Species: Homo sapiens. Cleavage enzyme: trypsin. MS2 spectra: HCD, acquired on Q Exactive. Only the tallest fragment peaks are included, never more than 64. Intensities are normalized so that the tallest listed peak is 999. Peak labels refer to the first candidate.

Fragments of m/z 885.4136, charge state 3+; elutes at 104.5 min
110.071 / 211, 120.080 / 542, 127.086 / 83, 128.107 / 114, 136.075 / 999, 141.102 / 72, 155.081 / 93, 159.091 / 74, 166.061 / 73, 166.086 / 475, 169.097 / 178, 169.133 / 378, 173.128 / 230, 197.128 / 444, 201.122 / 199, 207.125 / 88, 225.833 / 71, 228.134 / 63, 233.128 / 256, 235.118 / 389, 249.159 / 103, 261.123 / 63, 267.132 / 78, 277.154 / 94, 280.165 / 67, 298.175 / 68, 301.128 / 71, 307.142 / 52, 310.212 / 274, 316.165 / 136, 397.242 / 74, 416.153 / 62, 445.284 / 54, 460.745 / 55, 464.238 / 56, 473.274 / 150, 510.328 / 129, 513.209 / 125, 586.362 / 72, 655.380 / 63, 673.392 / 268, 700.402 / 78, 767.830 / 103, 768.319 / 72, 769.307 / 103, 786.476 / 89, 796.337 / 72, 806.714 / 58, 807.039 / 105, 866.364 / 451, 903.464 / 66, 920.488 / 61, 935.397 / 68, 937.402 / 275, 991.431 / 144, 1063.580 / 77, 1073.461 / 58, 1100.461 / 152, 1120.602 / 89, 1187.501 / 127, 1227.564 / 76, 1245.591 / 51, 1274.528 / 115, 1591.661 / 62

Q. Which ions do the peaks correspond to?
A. y1 +F 166.086 | y2 +T 267.132 | y6 769.307 | y7 +P 866.364 | y8 +A 937.402 | y9 +Y 1100.461 | y10 +S 1187.501 | y11 +S 1274.528 | y13++ +PY 767.830 | y14 +G 1591.661 | y14++ 796.337 | y17++ +LNY 991.431 | y21++ 1227.564 | b2 +VT 201.122 | b3 +P 298.175 | b4 +V 397.242 | b5 +L 510.328 | b6 +Y 673.392 | b7 +L 786.476 | b9 +NY 1063.580 | b10 +G 1120.602 | b3-H2O 280.165 | b6-H2O 655.380 | a2 173.128 | int GP-CO 127.086 | int AP-CO 141.102 | int GP 155.081 | int AP 169.097 | int PV-CO 169.133 | int PV 197.128 | int PH-CO 207.125 | int LN 228.134 | int PY-CO 233.128 | int PH 235.118 | int LY-CO 249.159 | int PY 261.123 | int LY 277.154 | int HY 301.128 | int PVL 310.212 | int HYD 416.153 | int PVLY 473.274 | int PHYD 513.209 | int PVLYL 586.362 | int PVLYLN 700.402 | imm(H) 110.071 | imm(F) 120.080 | imm(Y) 136.075

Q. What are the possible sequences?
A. VTPVLYLNYGPYSSYAPHYDSTF
Match probability: 99%
Lower-ranked matches: none

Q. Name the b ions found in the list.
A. b2, b3, b4, b5, b6, b7, b9 and b10.